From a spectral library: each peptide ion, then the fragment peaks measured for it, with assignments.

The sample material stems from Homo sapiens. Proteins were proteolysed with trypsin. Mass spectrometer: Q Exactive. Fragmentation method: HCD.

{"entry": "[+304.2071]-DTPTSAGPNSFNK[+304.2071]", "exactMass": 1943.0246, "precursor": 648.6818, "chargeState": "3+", "productMz": [110.072,120.081,155.081,167.081,184.108,202.082,207.113,212.103,224.103,230.170,233.180,250.119,269.124,281.124,299.135,305.214,385.704,388.288,394.709,401.182,420.241,451.320,490.294,493.294,503.278,521.289,548.336,565.363,691.395,701.379,712.431,719.389,778.426,788.411,799.463,806.421,849.464,859.448,877.459,934.480], "i": [172,208,170,154,137,79,104,394,87,192,84,80,123,147,223,324,196,284,128,136,595,706,77,114,87,999,133,930,112,170,286,273,106,314,215,328,142,167,259,422], "assignment": ["","imm. F","int(GP)","","int(PN-CO)","int(NS)","","int(PN)","","","","","int(GPN)","int(PNS-H2O)","int(PNS)","intact tag","","","","","b1","y1","","a2","b2-H2O","b2","y2-NH3","y2","a4","b4-H2O","y3","b4","a5","b5-H2O","y4","b5","a6","b6-H2O","b6","b7"]}
Match probability: 99%

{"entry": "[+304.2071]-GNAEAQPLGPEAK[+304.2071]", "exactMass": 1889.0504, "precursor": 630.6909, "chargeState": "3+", "productMz": [101.071,102.055,155.081,183.076,183.149,199.108,200.103,201.087,211.144,227.103,230.170,233.180,251.651,268.165,274.161,284.124,305.214,338.683,362.236,374.201,374.730,451.320,476.279,508.309,519.321,522.357,547.316,633.389,648.363,651.399,676.358,719.399,747.395,748.452,764.422,805.473,847.459,875.453,918.557,1015.610], "i": [165,287,286,52,492,151,135,90,166,142,169,51,95,203,87,117,124,145,90,54,184,597,391,54,130,644,613,102,150,299,999,72,508,356,177,467,154,678,54,86], "assignment": ["imm. Q","imm. E","int(GP)","int(AE-H2O)","int(PL-CO)","int(PE-CO)","int(AQ)","int(AE)","int(PL)","int(PE)","","","","int(PLG)","","int(GPE)","intact tag","","b1","","y4^2","y1","b2","y7^2","a3","y2","b3","y3-H2O","a4","y3","b4","a5","b5","y4","","y5","a6","b6","y6","y7"]}
Match probability: 99%